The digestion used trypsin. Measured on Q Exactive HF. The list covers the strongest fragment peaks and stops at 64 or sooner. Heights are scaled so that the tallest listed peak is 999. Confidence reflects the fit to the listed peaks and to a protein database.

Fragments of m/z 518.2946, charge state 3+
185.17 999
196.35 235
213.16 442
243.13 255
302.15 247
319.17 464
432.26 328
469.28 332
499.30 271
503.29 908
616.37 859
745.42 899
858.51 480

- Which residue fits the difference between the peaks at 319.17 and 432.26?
  The match is leucine or isoleucine (L/I): gap 113.09, residue mass 113.08.

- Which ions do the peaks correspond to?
  y3 +GSR 319.17
y4 +L 432.26
y5 +A 503.29
y6 +L 616.37
y7 +E 745.42
y8 +L 858.51
b2 +VI 213.16
b5 +AAN 469.28
y3-NH3 302.15
a2 185.17
int(EL) 243.13

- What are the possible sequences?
  1. VIAANPELELALGSR, very strong

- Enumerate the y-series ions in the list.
  y3, y4, y5, y6, y7 and y8.

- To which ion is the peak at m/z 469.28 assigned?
  Ion b5 is the peak at m/z 469.28: the first 5 residues (VIAAN), charge 1+.

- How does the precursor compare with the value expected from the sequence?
  The m/z should be 518.2946 in theory, so the error is -0.1 ppm.

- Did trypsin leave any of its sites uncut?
  There are none.